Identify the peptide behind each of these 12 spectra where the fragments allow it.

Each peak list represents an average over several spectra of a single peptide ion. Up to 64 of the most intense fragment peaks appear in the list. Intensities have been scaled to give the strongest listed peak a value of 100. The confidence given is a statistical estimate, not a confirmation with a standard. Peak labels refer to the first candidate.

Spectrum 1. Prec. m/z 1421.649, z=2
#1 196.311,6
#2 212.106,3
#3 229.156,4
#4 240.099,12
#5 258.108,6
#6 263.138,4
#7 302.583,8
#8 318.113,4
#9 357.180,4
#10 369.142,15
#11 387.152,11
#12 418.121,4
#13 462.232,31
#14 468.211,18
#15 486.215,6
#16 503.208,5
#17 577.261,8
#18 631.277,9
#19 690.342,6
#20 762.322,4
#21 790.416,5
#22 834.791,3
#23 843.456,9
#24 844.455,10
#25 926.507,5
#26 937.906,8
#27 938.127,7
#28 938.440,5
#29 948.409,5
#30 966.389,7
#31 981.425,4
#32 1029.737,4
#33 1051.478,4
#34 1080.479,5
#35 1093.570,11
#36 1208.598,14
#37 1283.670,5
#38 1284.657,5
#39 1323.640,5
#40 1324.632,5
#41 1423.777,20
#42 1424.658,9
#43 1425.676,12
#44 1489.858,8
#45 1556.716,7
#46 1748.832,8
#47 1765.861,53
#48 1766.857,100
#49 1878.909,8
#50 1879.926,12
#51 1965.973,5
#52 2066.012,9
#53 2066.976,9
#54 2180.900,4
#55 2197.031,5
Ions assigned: y4 = 462.232, y5 +N(deam) = 577.261, y6 +I = 690.342, y11 = 1208.598, y12 +D = 1323.640, y13 +T = 1424.658, y16 +PLM = 1765.861, y17 +I = 1878.909, b2 +E(pyro)Q = 240.099, b3 +E = 369.142, b4 +V = 468.211, b5 +Y = 631.277, y16-NH3 = 1748.832, a2 = 212.106, int(QEV) = 357.180, y12 isotope = 1324.632, y13 isotope = 1425.676, y16 isotope = 1766.857, y17 isotope = 1879.926
What it could be:
1. E(pyro)QEVYM(ox)GEIPLMTDNGTFVIN(deam)GTER (confidence 98%)

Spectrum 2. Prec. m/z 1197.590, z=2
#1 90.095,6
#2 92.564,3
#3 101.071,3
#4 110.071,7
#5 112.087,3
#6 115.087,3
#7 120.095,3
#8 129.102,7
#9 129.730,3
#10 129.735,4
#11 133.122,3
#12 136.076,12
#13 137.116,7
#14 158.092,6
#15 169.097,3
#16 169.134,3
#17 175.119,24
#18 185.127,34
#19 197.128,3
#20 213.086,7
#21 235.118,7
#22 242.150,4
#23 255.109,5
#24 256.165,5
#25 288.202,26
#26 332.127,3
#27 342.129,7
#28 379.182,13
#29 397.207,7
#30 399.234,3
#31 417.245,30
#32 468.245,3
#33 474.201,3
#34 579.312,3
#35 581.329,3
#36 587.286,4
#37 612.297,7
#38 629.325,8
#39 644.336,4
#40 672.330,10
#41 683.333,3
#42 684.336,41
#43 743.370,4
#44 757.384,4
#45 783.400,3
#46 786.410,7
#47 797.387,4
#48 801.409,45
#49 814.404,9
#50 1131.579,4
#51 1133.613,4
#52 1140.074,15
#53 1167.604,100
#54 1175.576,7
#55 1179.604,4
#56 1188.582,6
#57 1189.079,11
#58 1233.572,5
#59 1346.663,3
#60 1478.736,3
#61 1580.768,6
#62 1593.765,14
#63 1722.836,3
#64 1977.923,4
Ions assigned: y1 +R = 175.119, y2 +L = 288.202, y3 +E = 417.245, y5 +PD = 629.325, y7 +AT = 801.409, y11 = 1233.572, y12 +L = 1346.663, y14 +PH = 1580.768, y16 +AA = 1722.836, y21 2+ = 1140.074, b6 = 672.330, b7 +A = 743.370, b8 +A = 814.404, b13 2+ = 683.333, b14 +I = 1478.736, b15 +D = 1593.765, b15 2+ = 797.387, b19 = 1977.923, y1-NH3 = 158.092, y3-H2O = 399.234, y5-NH3 = 612.297, y7-H2O = 783.400, b2-NH3 = 255.109, a6 = 644.336, a8 = 786.410, p-H2O 2+ = 1188.582, p-NH3 2+ = 1189.079, int(AP) = 169.097, int(PD) = 213.086, int(PH) = 235.118, int(CID) = 332.127, int(PDE) = 342.129, imm(H) = 110.071, imm(R-NH3) = 112.087
What it could be:
1. DRTGLEAAPHLTCIDATPDELR (confidence 99%)

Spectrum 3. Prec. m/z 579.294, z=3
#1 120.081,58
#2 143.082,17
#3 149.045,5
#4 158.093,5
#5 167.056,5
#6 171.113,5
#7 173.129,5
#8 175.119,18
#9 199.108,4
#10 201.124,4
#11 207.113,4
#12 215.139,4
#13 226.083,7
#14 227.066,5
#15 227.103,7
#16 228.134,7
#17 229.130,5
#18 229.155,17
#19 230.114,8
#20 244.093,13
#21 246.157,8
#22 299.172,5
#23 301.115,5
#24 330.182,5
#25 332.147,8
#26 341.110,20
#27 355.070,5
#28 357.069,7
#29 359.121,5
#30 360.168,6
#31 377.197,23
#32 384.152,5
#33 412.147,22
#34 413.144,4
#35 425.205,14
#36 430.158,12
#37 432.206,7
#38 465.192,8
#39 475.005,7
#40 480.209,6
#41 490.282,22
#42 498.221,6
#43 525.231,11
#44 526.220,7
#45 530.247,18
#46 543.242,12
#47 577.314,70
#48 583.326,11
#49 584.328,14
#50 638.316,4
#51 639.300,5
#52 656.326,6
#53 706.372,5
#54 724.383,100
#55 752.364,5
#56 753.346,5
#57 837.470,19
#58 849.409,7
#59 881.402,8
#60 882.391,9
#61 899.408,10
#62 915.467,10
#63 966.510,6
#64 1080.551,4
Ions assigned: y1 +R = 175.119, y2 +A = 246.157, y3 +M = 377.197, y4 +L = 490.282, y5 +S = 577.314, y6 +F = 724.383, y7 +L = 837.470, y8 +E = 966.510, y9 +N = 1080.551, b3 +EDN = 359.121, b4 +A = 430.158, b5 +L = 543.242, b6 +L = 656.326, b8 +NE = 899.408, y1-NH3 = 158.093, y2-NH3 = 229.130, y3-NH3 = 360.168, y6-H2O = 706.372, b2-H2O = 227.066, b3-H2O = 341.110, b4-H2O = 412.147, b5-H2O = 525.231, b5-NH3 = 526.220, b6-H2O = 638.316, b6-NH3 = 639.300, b7-H2O = 752.364, b7-NH3 = 753.346, b8-H2O = 881.402, b8-NH3 = 882.391, int(SL-CO) = 173.129, int(SL) = 201.124, int(NE-H2O) = 226.083, int(LN) = 228.134, int(NE) = 244.093, int(NAL) = 299.172, int(DNA) = 301.115, imm(F) = 120.081, b4-H2O isotope = 413.144
What it could be:
1. EDNALLNELFSLMAR (confidence 99%)

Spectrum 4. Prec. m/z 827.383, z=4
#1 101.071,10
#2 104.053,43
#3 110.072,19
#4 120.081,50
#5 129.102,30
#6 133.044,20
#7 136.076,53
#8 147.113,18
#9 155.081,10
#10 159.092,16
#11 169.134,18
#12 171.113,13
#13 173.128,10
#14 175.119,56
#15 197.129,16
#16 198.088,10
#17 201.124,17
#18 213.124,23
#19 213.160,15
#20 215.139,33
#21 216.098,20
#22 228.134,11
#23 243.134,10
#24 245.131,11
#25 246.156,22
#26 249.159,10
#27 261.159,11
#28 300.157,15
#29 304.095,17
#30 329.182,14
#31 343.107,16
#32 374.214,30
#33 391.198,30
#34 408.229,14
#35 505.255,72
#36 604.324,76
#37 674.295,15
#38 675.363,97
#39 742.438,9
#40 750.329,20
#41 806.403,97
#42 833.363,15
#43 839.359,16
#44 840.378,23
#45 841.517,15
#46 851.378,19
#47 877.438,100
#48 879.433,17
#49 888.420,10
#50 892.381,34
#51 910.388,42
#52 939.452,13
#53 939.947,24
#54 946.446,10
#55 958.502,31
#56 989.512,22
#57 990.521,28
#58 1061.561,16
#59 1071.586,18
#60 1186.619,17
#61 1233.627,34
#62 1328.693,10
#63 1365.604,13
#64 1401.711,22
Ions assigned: y1 +R = 175.119, y2 +A = 246.156, y3 +Q = 374.214, y4 +M = 505.255, y5 +V = 604.324, y6 +A = 675.363, y7 +M = 806.403, y8 +A = 877.438, y9 +L = 990.521, y10 +A = 1061.561, b7 = 839.359, b8 +A = 910.388, b3-H2O = 343.107, b8-H2O = 892.381, b13-H2O = 1365.604, int(AV) = 171.113, int(TV-CO) = 173.128, int(TL-H2O) = 197.129, int(TV) = 201.124, int(TL) = 215.139, int(LM) = 245.131, int(DAL) = 300.157, int(MGD) = 304.095, imm(Q) = 101.071, imm(M) = 104.053, imm(H) = 110.072, imm(C(cam)) = 133.044
What it could be:
1. EAC(cam)PMHLAPTSSTVN(deam)TLMMGDALAMAVMQAR (confidence 90%)

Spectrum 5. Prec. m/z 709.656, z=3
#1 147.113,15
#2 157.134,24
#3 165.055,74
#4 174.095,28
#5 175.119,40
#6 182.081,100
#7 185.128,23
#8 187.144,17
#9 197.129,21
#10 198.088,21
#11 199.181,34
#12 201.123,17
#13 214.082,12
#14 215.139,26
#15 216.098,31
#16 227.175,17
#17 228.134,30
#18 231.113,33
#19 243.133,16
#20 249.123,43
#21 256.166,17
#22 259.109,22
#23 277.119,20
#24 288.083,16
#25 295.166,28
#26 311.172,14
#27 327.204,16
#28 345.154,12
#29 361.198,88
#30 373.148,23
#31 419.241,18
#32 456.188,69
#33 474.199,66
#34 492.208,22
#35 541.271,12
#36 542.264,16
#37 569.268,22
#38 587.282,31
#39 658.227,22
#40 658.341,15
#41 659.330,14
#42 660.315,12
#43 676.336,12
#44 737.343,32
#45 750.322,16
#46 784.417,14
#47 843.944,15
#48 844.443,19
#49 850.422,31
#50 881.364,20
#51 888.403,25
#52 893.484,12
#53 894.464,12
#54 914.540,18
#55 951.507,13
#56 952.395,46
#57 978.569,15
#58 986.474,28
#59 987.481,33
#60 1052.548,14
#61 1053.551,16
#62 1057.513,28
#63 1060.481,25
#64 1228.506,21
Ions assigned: y1 +Y = 182.081, y2 +L = 295.166, y7 = 750.322, y8 +M = 881.364, y9 +A = 952.395, b2 +EF = 277.119, b4 +NT = 492.208, b6 +IA = 676.336, y9-CH4SO = 888.403, b2-H2O = 259.109, b3-H2O = 373.148, b4-H2O = 474.199, b5-H2O = 587.282, a2 = 249.123, int(DDG) = 288.083
What it could be:
1. EFNTIAVDDGIAMGHGGM(ox)LY (confidence 80%)
2. EFNTIAVDDGIAM(ox)GHGGMLY (confidence 10%)
These differ only in where the modification sits.

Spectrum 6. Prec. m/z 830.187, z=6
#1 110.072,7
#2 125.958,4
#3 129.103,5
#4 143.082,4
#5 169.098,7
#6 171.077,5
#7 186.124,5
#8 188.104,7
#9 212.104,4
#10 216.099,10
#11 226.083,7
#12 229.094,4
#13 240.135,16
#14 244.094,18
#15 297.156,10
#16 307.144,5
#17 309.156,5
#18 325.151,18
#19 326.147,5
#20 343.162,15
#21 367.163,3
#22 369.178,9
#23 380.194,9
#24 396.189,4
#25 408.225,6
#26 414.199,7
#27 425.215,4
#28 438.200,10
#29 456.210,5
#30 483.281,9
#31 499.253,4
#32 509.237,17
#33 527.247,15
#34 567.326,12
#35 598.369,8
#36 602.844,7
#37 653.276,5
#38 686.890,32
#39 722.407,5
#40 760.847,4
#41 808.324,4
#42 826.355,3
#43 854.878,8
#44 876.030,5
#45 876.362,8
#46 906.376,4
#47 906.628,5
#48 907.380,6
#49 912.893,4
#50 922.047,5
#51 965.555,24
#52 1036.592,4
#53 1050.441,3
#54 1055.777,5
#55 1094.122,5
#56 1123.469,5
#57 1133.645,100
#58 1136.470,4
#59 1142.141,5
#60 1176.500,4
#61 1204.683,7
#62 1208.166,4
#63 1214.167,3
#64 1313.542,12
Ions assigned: y2 +C(cam)K = 307.144, y5 +NTM = 653.276, y12 2+ = 760.847, y14 2+ +GM = 854.878, y23 2+ = 1313.542, y23 3+ = 876.030, y28 3+ = 1055.777, y29 3+ +D = 1094.122, y31 3+ +GS = 1142.141, b2 +EN = 244.094, b3 +V = 343.162, b4 +A = 414.199, y1-H2O = 129.103, b2-H2O = 226.083, b3-H2O = 325.151, b4-H2O = 396.189, a2 = 216.099, int(PNN) = 326.147, int(PNNV) = 425.215, imm(H) = 110.072, y23 3+ isotope = 876.362
What it could be:
1. ENVAPNNVDNNGVNTGSDGTMLHPDGSSMNNDGMTKDEEHKNTMC(cam)K (confidence 90%)

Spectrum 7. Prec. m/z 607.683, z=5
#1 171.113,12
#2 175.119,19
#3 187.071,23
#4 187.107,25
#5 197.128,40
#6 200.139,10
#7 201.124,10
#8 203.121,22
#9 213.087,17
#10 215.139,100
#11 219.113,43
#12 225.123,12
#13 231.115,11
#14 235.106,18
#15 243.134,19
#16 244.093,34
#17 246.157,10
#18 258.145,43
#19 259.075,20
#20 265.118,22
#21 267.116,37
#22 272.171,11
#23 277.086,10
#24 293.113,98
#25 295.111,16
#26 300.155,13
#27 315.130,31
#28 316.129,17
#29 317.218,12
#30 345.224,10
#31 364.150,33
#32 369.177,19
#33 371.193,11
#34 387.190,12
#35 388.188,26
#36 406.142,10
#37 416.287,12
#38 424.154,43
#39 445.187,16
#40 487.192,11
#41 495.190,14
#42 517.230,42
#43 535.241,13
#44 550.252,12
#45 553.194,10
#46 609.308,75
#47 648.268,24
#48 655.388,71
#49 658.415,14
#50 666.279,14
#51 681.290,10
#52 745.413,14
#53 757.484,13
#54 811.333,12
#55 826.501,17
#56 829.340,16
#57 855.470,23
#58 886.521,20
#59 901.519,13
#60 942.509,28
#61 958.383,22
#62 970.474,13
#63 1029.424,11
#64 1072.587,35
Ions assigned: y1 +R = 175.119, y2 +A = 246.157, y5 +PHE = 609.308, y8 +DFV = 970.474, b2 +DQ = 244.093, b3 +A = 315.130
What it could be:
1. DQAVPPTINLDNPDEGC(cam)DLDFVPHEAR (confidence 90%)

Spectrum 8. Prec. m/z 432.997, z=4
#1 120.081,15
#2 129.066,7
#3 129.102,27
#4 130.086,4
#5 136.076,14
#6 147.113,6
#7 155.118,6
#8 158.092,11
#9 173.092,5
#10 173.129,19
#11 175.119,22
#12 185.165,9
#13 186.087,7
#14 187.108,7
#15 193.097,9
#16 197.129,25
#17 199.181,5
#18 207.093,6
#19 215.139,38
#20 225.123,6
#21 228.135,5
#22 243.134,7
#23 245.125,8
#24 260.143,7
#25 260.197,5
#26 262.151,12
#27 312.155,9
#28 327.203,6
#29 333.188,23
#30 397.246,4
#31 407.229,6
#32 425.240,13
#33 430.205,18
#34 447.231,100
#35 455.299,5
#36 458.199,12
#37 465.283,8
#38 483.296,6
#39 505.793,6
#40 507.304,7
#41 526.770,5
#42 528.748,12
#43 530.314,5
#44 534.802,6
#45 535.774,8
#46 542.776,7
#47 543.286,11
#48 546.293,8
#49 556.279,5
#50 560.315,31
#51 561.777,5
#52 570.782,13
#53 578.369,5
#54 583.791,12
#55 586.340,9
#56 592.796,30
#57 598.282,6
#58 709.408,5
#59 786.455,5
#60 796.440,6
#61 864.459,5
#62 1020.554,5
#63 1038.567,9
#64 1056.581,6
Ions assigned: y1 +R = 175.119, y2 +S = 262.151, y3 +A = 333.188, y4 +N = 447.231, y5 +I = 560.315, b2 +EI = 243.134, b10 = 1056.581, y1-NH3 = 158.092, y2-NH3 = 245.125, y4-NH3 = 430.205, y5-NH3 = 543.286, b2-H2O = 225.123, b3-H2O = 312.155, b4-H2O = 425.240, b5-H2O = 556.279, b10-H2O = 1038.567, a2 = 215.139, int(NA) = 186.087, int(IN) = 228.135, int(MK) = 260.143
What it could be:
1. EISLMKPGSLLINASR (confidence 99%)

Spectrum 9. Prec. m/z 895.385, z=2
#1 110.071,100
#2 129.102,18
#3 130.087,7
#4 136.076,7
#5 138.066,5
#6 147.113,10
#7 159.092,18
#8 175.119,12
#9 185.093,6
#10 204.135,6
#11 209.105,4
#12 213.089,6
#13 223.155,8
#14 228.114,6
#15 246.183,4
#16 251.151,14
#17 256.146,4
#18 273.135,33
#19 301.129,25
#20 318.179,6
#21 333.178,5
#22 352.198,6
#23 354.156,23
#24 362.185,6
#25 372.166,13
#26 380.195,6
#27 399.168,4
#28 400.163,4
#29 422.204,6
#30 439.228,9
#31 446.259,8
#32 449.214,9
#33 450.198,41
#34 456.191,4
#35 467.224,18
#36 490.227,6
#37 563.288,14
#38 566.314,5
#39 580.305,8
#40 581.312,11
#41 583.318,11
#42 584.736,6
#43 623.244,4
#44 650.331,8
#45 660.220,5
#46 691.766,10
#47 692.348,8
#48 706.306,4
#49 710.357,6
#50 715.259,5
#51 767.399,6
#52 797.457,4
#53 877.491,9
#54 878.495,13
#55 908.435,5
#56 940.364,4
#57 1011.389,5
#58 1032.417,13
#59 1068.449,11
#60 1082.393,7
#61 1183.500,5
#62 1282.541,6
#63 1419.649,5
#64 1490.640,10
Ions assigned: y1 +K = 147.113, y3 +GN = 318.179, y5 +GN(deam) = 490.227, y7 +SE = 706.306, y11 = 1032.417, b2 +DP = 213.089, b3 +W = 399.168, b4 +G = 456.191, y1-H2O = 129.102, y1-NH3 = 130.087, b13-H2O = 1282.541, a2 = 185.093, imm(W) = 159.092
What it could be:
1. DPWGSSKPGGN(deam)SEGN(deam)GNK (confidence 85%)
2. something else (confidence 15%)

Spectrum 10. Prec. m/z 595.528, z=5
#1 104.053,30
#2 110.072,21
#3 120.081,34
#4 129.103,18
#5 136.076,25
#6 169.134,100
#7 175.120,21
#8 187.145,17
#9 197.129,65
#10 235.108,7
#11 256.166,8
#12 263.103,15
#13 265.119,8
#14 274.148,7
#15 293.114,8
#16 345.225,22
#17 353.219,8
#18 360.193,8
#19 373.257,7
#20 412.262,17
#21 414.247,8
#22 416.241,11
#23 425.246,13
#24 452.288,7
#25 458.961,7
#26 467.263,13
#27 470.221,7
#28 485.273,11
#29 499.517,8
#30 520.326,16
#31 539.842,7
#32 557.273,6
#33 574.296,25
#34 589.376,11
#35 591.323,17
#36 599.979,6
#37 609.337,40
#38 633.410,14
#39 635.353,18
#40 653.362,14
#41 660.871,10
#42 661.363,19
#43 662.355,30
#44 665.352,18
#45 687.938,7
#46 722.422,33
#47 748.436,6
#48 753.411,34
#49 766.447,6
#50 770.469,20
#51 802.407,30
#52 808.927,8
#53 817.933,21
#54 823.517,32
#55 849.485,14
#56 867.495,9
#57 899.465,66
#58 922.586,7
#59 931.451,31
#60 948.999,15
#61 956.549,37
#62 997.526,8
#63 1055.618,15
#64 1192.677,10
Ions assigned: y1 +R = 175.120, y3 +VV = 373.257, y4 +F = 520.326, y5 +L = 633.410, y6 +H = 770.469, y7 +W = 956.549, y8 +V = 1055.618, y9 +H = 1192.677, y11 2+ +GA = 660.871, y13 2+ +GQ = 753.411, y14 2+ +E = 817.933, y15 2+ +Y = 899.465, y15 3+ = 599.979, y16 2+ +V = 948.999, y17 2+ +P = 997.526, y17 3+ = 665.352, b4 = 485.273, b6 +PA = 653.362, b7 +I = 766.447, b8 +T = 867.495, y14-H2O 2+ = 808.927, b3-H2O = 353.219, b4-H2O = 467.263, b6-H2O = 635.353, b7-H2O = 748.436, b8-H2O = 849.485, b8-H2O 2+ = 425.246, int(PV-CO) = 169.134, int(PV) = 197.129, int(YE-CO) = 265.119, int(YE) = 293.114, int(PVY) = 360.193, imm(H) = 110.072, imm(F) = 120.081, imm(Y) = 136.076
What it could be:
1. EIKNPAITLPVYEGQGAHVWHLFVVR (confidence 99%)

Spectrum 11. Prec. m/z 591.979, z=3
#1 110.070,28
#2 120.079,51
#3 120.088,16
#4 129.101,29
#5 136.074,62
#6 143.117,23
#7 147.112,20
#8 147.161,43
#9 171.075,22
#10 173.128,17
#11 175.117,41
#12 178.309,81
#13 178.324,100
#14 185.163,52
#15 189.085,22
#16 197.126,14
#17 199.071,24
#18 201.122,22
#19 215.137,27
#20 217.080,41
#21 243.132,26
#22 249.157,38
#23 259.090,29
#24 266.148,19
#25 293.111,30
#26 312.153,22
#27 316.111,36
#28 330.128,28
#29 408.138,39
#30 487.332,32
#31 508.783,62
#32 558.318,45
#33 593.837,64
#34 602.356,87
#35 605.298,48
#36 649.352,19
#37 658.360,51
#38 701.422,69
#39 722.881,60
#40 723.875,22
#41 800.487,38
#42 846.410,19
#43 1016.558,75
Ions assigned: y1 +R = 175.117, y4 +ALK = 487.332, y5 +N(deam) = 602.356, y6 +V = 701.422, y7 +V = 800.487, y9 +SE = 1016.558, y9 2+ = 508.783, y10 2+ +V = 558.318, y11 2+ +A = 593.837, y12 2+ +E = 658.360, y13 2+ +E = 722.881, b2 +ES = 217.080, y12-H2O 2+ = 649.352, b2-H2O = 199.071, b3-H2O = 312.153, a2 = 189.085, int(SI-CO) = 173.128, int(SI) = 201.122, int(IE-CO) = 215.137, int(IE) = 243.132, int(EE) = 259.090, int(EEA) = 330.128
What it could be:
1. ESIEEAVSEVVN(deam)ALKR (confidence 99%)

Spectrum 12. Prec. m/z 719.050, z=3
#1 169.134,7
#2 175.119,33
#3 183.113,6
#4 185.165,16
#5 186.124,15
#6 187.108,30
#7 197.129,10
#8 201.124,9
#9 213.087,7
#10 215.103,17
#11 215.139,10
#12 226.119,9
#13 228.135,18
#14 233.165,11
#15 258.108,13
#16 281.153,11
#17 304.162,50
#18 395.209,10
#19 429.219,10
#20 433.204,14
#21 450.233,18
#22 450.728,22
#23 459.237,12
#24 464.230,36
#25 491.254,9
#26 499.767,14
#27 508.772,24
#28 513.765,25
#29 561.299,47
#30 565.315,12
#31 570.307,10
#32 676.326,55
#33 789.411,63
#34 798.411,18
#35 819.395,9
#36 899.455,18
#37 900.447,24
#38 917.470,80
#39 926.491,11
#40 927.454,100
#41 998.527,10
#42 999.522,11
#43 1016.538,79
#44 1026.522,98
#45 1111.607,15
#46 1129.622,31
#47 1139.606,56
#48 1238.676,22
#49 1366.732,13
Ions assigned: y1 +R = 175.119, y2 +E = 304.162, y3 +E = 433.204, y4 +K = 561.299, y4 2+ = 281.153, y5 +D = 676.326, y6 +I = 789.411, y6 2+ = 395.209, y7 +Q = 917.470, y7 2+ = 459.237, y8 +V = 1016.538, y8 2+ = 508.772, y9 +I = 1129.622, y9 2+ = 565.315, b2 +DV = 215.103, b7 = 798.411, b8 +E = 927.454, b8 2+ = 464.230, b9 +V = 1026.522, b9 2+ = 513.765, b10 +I = 1139.606, b10 2+ = 570.307, b11 +V = 1238.676, b12 +Q = 1366.732, b16 2+ = 926.491, y7-H2O = 899.455, y7-NH3 = 900.447, y7-H2O 2+ = 450.233, y7-NH3 2+ = 450.728, y8-H2O = 998.527, y8-H2O 2+ = 499.767, y9-H2O = 1111.607, a2 = 187.108, int(VQ) = 228.135, int(QE) = 258.108, y8-H2O isotope = 999.522
What it could be:
1. DVLREGQEVIVQIDKEER (confidence 99%)

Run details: Sample organism: Escherichia coli. The spectra were recorded with HCD fragmentation.